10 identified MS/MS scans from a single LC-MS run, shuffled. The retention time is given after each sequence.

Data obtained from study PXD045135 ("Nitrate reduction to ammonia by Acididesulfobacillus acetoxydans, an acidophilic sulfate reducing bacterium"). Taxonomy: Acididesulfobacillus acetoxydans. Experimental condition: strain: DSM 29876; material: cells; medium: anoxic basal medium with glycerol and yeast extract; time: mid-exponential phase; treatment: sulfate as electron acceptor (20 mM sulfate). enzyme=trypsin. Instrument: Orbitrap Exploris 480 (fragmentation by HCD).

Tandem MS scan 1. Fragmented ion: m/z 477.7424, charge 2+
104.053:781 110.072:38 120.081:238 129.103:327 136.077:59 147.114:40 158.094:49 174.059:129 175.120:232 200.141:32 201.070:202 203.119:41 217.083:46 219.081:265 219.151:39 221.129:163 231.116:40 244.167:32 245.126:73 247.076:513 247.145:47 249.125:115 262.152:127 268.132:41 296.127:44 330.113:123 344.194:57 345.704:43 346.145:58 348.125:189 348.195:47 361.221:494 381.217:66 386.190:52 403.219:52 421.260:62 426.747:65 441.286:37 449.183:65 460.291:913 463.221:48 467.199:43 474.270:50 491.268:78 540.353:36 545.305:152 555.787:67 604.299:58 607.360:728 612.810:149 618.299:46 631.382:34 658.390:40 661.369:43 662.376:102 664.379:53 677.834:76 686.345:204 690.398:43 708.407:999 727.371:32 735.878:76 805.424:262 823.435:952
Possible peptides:
1. MDTFVVSR (prob. 99%)
Fragment assignments: 104.053: imm. M, 120.081: imm. F, 158.094: y1-NH3, 175.120: y1, 217.083: int DT, 219.081: a2, 219.151: int FV-CO, 221.129: int TF-CO, 231.116: int TF-H2O, 245.126: y2-NH3, 247.076: b2, 247.145: int FV, 249.125: int TF, 262.152: y2, 330.113: b3-H2O, 344.194: y3-NH3, 345.704: y6-H2O²⁺, 348.125: b3, 348.195: int TFV, 361.221: y3, 403.219: y7-H2O²⁺, 460.291: y4, 463.221: int DTFV, 607.360: y5, 690.398: y6-H2O, 708.407: y6, 805.424: y7-H2O, 823.435: y7
Eluted at 18.8 min

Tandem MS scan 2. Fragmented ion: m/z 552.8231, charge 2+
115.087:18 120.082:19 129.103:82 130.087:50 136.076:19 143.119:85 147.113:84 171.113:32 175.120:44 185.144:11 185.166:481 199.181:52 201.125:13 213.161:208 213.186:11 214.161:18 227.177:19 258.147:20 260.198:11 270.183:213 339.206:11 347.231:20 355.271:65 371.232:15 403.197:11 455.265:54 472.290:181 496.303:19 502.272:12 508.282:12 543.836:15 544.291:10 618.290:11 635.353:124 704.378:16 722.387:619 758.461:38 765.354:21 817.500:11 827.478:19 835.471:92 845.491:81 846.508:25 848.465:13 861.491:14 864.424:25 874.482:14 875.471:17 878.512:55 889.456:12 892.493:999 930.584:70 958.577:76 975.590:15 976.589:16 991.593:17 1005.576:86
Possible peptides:
1. VLGISYPTVR (prob. 90%)
Fragment assignments: 136.076: imm. Y, 143.119: int LG-CO, 171.113: int LG, 175.120: y1, 185.166: a2, 201.125: int IS, 213.161: b2, 258.147: int GIS, 270.183: b3, 371.232: int LGIS, 455.265: y4-NH3, 472.290: y4, 635.353: y5, 704.378: y6-H2O, 722.387: y6, 835.471: y7, 874.482: y8-H2O, 875.471: y8-NH3, 892.493: y8, 1005.576: y9
Eluted at 25.9 min

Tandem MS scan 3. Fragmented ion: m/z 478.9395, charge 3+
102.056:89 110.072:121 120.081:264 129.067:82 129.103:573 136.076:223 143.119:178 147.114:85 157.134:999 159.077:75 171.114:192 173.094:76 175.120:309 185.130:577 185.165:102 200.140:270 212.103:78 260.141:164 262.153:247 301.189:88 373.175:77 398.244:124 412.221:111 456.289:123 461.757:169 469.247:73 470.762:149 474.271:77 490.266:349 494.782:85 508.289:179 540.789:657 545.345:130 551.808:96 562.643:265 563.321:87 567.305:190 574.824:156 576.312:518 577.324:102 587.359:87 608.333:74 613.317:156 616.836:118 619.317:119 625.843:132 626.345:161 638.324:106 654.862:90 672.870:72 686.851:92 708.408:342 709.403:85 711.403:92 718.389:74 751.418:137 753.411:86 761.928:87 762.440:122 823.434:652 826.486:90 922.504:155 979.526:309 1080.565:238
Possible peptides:
1. ALVATGVDYEKIR (prob. 99%)
Fragment assignments: 102.056: imm. E, 136.076: imm. Y, 143.119: int VA-CO, 157.134: a2, 159.077: int TG, 171.114: int VA, 173.094: int AT, 175.120: y1, 185.130: b2, 200.140: y3-NH3²⁺, 373.175: int TGVD, 412.221: y6²⁺, 461.757: y7²⁺, 490.266: y8²⁺, 540.789: y9²⁺, 545.345: y4, 567.305: y10-H2O²⁺, 576.312: y10²⁺, 616.836: y11-H2O²⁺, 625.843: y11²⁺, 626.345: y11²⁺ iso1, 708.408: y5, 823.434: y6, 922.504: y7, 979.526: y8, 1080.565: y9
Eluted at 20.4 min

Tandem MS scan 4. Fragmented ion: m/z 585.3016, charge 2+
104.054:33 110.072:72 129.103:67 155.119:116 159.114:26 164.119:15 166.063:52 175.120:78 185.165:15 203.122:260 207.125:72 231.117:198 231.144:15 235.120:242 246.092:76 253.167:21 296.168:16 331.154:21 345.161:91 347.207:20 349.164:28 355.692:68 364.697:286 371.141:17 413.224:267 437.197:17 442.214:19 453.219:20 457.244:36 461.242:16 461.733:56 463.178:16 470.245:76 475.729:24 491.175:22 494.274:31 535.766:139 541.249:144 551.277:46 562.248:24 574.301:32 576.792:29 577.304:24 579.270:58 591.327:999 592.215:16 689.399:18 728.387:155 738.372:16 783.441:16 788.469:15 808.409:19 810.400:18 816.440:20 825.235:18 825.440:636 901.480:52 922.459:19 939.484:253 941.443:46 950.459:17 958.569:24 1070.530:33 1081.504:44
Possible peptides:
1. VMNPHPFTAR (prob. 99%)
Fragment assignments: 104.054: imm. M, 110.072: imm. H, 175.120: y1, 203.122: a2, 207.125: int PH-CO, 231.117: b2, 235.120: int PH, 246.092: int MN, 296.168: y5²⁺, 345.161: b3, 347.207: y3, 349.164: int NPH, 355.692: y6-H2O²⁺, 364.697: y6²⁺, 413.224: y7²⁺, 442.214: b4, 461.242: y8-H2O²⁺, 461.733: y8-NH3²⁺, 470.245: y8²⁺, 494.274: y4, 535.766: y9²⁺, 551.277: a5, 562.248: b5-NH3, 574.301: y5-NH3, 576.792: p-NH3²⁺, 579.270: b5, 591.327: y5, 728.387: y6, 808.409: y7-NH3, 825.440: y7, 922.459: y8-NH3, 939.484: y8, 1070.530: y9
Eluted at 12.1 min

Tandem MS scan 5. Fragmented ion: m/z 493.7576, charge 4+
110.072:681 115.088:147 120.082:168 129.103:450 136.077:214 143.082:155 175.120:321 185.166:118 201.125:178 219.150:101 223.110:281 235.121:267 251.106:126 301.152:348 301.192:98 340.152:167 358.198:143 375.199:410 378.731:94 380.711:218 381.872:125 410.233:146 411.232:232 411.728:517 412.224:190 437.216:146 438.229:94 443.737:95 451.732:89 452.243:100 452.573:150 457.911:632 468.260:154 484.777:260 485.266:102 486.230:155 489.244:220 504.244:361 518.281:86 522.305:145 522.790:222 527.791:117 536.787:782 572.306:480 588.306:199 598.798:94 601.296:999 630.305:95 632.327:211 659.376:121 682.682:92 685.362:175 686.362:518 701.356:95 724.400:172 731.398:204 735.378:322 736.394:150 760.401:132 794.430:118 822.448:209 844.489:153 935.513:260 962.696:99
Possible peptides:
1. RTIAENHLHALDPEAER (prob. 99%)
Fragment assignments: 110.072: imm. H, 175.120: y1, 301.152: y5²⁺, 358.198: b9³⁺, 375.199: y3, 381.872: b10³⁺, 437.216: int HALD, 457.911: b12³⁺, 468.260: b8²⁺, 486.230: y4-H2O, 504.244: y4, 527.791: b9-H2O²⁺, 536.787: b9²⁺, 572.306: b10²⁺, 601.296: y5, 685.362: b6, 686.362: b12²⁺, 701.356: y12²⁺, 935.513: b8
Eluted at 16.3 min

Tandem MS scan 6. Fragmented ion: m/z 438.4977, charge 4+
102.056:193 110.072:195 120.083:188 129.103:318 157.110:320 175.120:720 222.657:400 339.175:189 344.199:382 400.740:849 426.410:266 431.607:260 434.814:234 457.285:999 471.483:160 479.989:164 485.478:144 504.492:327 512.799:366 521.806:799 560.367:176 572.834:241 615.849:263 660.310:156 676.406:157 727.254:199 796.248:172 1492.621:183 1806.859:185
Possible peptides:
1. NLHGVSTEILQDLRR (prob. 99%)
Fragment assignments: 102.056: imm. E, 110.072: imm. H, 157.110: y1-H2O, 175.120: y1, 222.657: y3²⁺, 344.199: y5²⁺, 400.740: y6²⁺, 457.285: y7²⁺, 512.799: y8-H2O²⁺, 521.806: y8²⁺, 615.849: y10²⁺
Eluted at 28.7 min

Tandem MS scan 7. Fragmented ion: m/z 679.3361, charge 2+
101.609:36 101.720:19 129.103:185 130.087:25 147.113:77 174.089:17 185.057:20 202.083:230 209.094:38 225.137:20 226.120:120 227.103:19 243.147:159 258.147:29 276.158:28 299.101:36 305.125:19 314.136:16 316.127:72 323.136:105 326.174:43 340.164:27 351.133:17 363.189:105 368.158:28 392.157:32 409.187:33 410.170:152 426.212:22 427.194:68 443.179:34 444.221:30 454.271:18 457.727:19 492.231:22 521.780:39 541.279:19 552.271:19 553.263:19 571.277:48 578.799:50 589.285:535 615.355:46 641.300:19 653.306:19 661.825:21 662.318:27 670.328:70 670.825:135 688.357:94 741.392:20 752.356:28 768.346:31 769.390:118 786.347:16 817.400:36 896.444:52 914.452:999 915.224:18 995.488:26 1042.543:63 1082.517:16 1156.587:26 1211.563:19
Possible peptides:
1. SNNKPEVPESEK (prob. 99%)
Fragment assignments: 129.103: y1-H2O, 130.087: y1-NH3, 147.113: y1, 174.089: a2, 185.057: b2-NH3, 202.083: b2, 209.094: int PE-H2O, 227.103: int PE, 243.147: int NK, 258.147: y2-H2O, 276.158: y2, 299.101: b3-NH3, 314.136: int PES, 316.127: b3, 326.174: int PEV, 363.189: y3, 426.212: b4-H2O, 427.194: b4-NH3, 443.179: int PESE, 444.221: b4, 454.271: int KPEV, 457.727: y8²⁺, 492.231: y4, 521.780: y9²⁺, 541.279: b5, 552.271: int PEVPE, 571.277: y5-H2O, 578.799: y10²⁺, 589.285: y5, 670.328: b6, 670.825: p-NH3²⁺, 688.357: y6, 741.392: a7, 752.356: b7-NH3, 769.390: b7, 817.400: y7, 896.444: y8-H2O, 914.452: y8, 995.488: b9, 1042.543: y9, 1082.517: b10, 1156.587: y10, 1211.563: b11
Eluted at 5.5 min

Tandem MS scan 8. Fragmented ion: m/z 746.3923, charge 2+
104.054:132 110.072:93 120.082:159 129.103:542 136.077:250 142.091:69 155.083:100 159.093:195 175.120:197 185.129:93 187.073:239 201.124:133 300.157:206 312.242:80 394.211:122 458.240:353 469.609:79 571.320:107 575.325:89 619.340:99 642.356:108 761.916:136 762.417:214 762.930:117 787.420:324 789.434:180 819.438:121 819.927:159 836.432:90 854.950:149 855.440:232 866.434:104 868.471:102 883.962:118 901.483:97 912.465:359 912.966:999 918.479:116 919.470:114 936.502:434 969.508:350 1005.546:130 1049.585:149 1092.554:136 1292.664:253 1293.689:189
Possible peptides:
1. AQGGEIFFALPGER (prob. 99%)
Fragment assignments: 120.082: imm. F, 175.120: y1, 300.157: int GEI, 458.240: y4, 571.320: y5, 642.356: y6, 789.434: y7, 918.479: y8-H2O, 919.470: y8-NH3, 936.502: y8, 1049.585: y9, 1292.664: y12
Eluted at 34.6 min

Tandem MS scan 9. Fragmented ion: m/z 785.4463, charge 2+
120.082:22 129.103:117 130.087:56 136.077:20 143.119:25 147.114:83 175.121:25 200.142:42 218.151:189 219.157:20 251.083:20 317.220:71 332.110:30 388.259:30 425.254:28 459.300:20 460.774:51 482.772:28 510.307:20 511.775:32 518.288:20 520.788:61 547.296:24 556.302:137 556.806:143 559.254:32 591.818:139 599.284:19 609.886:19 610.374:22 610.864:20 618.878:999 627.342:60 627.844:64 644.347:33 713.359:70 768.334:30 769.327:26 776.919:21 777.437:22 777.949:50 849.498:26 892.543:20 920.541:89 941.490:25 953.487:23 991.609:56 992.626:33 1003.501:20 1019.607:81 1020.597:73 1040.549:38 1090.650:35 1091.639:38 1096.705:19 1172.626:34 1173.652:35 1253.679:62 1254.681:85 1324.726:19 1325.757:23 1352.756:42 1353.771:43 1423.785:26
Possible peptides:
1. AFDPRVGPTVAAAVAK (prob. 99%)
Fragment assignments: 120.082: imm. F, 129.103: y1-H2O, 130.087: y1-NH3, 147.114: y1, 200.142: y2-H2O, 218.151: y2, 219.157: y2 iso1, 317.220: y3, 388.259: y4, 459.300: y5, 511.775: b10-H2O²⁺, 520.788: b10²⁺, 547.296: b11-H2O²⁺, 556.302: b11²⁺, 556.806: b11²⁺ iso1, 591.818: b12²⁺, 610.374: y13-NH3²⁺, 618.878: y13²⁺, 627.342: b13²⁺, 627.844: b13²⁺ iso1, 776.919: p-NH3²⁺, 941.490: b9, 1040.549: b10, 1253.679: b13, 1254.681: b13 iso1, 1352.756: b14, 1353.771: b14 iso1, 1423.785: b15
Eluted at 22.8 min

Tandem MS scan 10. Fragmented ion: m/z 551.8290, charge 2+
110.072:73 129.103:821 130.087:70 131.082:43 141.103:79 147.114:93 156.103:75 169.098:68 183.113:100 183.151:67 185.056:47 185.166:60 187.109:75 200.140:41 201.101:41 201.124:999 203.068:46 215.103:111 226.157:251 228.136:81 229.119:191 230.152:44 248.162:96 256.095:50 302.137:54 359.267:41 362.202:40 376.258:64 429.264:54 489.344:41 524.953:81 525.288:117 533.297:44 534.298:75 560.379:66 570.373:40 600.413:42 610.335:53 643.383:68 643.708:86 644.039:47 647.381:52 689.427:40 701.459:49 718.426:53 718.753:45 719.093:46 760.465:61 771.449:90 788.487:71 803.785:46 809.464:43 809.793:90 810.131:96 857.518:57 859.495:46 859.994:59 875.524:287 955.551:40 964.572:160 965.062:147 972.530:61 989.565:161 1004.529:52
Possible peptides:
1. INSSTLQVLK (prob. 99%)
Fragment assignments: 129.103: y1-H2O, 130.087: y1-NH3, 147.114: y1, 200.140: a2, 228.136: b2, 359.267: y3, 429.264: y8-H2O²⁺, 600.413: y5, 701.459: y6, 788.487: y7, 857.518: y8-H2O, 875.524: y8, 972.530: y9-NH3, 989.565: y9
Eluted at 20.3 min